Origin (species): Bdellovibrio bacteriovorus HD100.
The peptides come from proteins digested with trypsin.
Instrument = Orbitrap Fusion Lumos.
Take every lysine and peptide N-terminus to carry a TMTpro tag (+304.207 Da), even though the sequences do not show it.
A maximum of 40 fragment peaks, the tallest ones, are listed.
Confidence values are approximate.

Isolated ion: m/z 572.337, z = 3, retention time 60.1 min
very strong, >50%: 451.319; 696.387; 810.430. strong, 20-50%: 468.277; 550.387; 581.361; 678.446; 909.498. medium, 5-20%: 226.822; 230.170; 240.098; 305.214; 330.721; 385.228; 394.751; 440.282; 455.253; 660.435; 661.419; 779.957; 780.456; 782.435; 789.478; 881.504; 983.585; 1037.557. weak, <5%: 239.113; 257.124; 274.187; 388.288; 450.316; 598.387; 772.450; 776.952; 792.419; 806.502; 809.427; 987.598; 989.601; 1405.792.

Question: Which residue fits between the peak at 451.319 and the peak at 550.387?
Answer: The observed gap, 99.068, agrees with the residue mass of valine (V), 99.068.

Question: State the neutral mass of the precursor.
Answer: Applying (m/z − 1.00728) × 3 yields 1713.989 Da.

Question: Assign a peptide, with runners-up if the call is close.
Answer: YLDNVQQVK [0.99]

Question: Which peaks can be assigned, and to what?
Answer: 451.319 y1; 550.387 y2; 678.446 y3; 806.502 y4; 468.277 b1; 581.361 b2; 696.387 b3; 810.430 b4; 909.498 b5; 1037.557 b6; 660.435 y3-H2O; 661.419 y3-NH3; 789.478 y4-NH3; 792.419 b4-H2O; 440.282 a1; 782.435 a4; 881.504 a5; 257.124 internal QQ; 305.214 whole tag

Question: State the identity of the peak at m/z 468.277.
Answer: Assignment for m/z 468.277: b1, i.e. the first residue (Y), charge 1+.